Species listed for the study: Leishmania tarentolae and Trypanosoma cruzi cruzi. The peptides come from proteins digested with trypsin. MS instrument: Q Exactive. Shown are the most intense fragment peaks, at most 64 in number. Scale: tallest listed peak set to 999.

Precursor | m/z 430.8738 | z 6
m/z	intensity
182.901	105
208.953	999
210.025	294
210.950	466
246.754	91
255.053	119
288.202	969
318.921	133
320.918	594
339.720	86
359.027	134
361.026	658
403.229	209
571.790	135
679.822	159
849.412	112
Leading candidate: MKENATRYPMSEHRPGEYDIR
Confidence: strong
Molecular formula: C109H170N34O35S2
Precursor mass error: -0.7 ppm
Explained intensity: 30%
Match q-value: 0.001
Precursor neutral mass: 2579.199 Da
Fragment ions: 288.202: y2 | 403.229: y3 | 679.822: y11^2 | 571.790: y9^2 | 849.412: y7